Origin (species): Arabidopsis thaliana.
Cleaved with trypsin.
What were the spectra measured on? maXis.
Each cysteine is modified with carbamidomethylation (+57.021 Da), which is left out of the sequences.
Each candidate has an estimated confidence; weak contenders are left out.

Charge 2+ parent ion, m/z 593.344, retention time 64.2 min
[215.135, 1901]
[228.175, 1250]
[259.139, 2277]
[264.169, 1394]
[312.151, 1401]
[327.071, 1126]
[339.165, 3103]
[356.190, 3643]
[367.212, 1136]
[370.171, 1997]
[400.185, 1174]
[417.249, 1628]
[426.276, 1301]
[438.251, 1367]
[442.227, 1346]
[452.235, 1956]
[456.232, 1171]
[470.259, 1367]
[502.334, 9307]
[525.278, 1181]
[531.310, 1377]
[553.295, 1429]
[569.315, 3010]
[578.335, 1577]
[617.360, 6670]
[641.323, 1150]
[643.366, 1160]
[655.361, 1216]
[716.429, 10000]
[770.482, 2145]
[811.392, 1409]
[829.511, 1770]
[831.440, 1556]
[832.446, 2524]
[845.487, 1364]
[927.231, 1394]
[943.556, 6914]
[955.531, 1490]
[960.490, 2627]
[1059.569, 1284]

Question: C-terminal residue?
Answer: The residue is arginine (R).

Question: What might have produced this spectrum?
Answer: EINIVDLLTR
Confidence: 0.99
Other possibilities: none

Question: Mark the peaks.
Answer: y4 at 502.334; y5 at 617.360; y6 at 716.429; y7 at 829.511; y8 at 943.556; b4 at 470.259; y2-NH3 at 259.139; b3-H2O at 339.165; internal-NIVD at 442.227